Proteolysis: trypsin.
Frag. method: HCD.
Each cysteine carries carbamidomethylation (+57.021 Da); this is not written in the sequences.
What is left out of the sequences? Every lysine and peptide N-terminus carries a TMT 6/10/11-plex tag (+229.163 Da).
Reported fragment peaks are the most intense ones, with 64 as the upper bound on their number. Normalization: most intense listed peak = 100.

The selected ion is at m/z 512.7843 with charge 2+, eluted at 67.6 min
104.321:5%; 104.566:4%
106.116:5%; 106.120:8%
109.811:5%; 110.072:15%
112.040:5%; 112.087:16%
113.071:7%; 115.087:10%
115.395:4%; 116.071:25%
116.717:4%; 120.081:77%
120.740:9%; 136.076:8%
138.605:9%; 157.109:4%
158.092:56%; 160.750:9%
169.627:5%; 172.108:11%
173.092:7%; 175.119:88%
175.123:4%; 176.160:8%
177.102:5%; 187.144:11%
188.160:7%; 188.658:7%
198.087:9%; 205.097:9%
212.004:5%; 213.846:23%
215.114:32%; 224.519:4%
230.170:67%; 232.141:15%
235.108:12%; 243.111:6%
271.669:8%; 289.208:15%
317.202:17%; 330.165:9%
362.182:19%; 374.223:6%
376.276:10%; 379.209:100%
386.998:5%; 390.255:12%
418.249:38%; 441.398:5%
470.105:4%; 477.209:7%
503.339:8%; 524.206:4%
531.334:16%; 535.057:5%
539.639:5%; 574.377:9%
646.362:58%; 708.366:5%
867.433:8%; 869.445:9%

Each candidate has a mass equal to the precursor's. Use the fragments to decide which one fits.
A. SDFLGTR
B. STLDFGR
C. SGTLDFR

(B)
Matched b and y fragment ions: 3 for A, 8 for B and 4 for C.

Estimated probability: 0.98
Interpreted peaks:
ion	m/z
y1	175.119
y2	232.141
y3	379.209
y6	708.366
b1	317.202
b2	418.249
b3	531.334
b4	646.362
y1-H2O	157.109
y1-NH3	158.092
y2-NH3	215.114
y3-NH3	362.182
y4-NH3	477.209
a1	289.208
a2	390.255
a3	503.339
int(FG-CO)	177.102
int(FG)	205.097
int(TLD)	330.165
imm(R-NH3)	112.087
imm(F)	120.081
tag ion	230.170